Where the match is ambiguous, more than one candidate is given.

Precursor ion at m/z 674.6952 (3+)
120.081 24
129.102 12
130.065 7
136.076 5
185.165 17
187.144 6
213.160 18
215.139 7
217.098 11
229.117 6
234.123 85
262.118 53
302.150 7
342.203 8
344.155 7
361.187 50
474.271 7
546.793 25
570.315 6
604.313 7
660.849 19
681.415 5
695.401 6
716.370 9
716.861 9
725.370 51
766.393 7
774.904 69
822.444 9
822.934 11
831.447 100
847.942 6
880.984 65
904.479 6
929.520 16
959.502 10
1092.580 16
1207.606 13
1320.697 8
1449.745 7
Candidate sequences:
#1 NFVLVELDYPRGKEQSK 99%
Protein's organism: Akkermansia muciniphila
Order not fixed by the main ion series: N1-F2, P10-K17
Interpreted peaks: Imm-F (120.081), y1-H2O (129.102), Imm-Y (136.076), int(VL-CO) (185.165), int(VL) (213.160), int(VE) (229.117), a2 (234.123), b2 (262.118), int(LVE) (342.203), b3 (361.187), b4 (474.271), y9++ (546.793), y10++ (604.313), y11++ (660.849), y12-H2O++ (716.370), y12-NH3++ (716.861), y12++ (725.370), y13-NH3++ (766.393), y13++ (774.904), y14-H2O++ (822.444), y14-NH3++ (822.934), y14++ (831.447), y15++ (880.984), y8 (929.520), y9 (1092.580), y10 (1207.606), y11 (1320.697), y12 (1449.745)

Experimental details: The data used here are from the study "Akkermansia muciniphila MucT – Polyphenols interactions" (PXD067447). The specimen is from Akkermansia muciniphila ATCC BAA-835. Experimental condition: strain: MucT (ATCC BAA-835); material: cells; medium: basal medium; treatment: vehicle control; time: 21 h. Protein cleavage by trypsin. Spectra were recorded on Orbitrap Exploris 480 using HCD fragmentation.